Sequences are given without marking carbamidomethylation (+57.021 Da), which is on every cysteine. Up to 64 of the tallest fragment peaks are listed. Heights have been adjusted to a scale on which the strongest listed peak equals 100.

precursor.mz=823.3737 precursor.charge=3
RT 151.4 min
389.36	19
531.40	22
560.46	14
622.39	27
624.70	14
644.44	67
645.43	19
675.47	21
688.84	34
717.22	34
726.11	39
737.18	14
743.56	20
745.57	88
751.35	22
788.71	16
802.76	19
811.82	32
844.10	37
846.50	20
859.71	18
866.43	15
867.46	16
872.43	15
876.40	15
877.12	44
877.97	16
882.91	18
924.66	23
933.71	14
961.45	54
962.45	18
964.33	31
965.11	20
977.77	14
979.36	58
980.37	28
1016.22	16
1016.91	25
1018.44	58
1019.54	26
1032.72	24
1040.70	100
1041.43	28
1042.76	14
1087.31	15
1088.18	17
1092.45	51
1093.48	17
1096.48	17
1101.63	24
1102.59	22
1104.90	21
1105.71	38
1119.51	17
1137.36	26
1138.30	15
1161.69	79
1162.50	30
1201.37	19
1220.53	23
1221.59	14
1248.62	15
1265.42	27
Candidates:
1. FEDMVEDILQETGDEDNVEIK, confident, 99%
Modified residues: none
Formula: C104H162N24O43S
Theoretical neutral mass: 2467.0948 Da
Error: +1.8 ppm
Backbone bonds with an ion: 14 of 20
Observed mass: 2467.099 Da
Peaks accounted for:
389.36 → y3
560.46 → y10++
624.70 → y11++
675.47 → b11++
688.84 → y12++
717.22 → y6
726.11 → b12++
745.57 → y13++
751.35 → b6
811.82 → b14++
846.50 → y7
859.71 → y15++
866.43 → b7
867.46 → b15-H2O++
876.40 → b15++
961.45 → y8
962.45 → y8 M+1
979.36 → b8
980.37 → b8 M+1
1018.44 → y9
1019.54 → y9 M+1
1040.70 → b18++
1092.45 → b9
1093.48 → b9 M+1
1096.48 → y19++
1104.90 → b19++
1119.51 → y10
1161.69 → b20++
1220.53 → b10
1221.59 → b10 M+1
1248.62 → y11

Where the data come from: Sample species: Magallana gigas. Enzyme used for proteolysis: trypsin. Fragmentation: CID. Fragment m/z values are accurate only to about 0.5.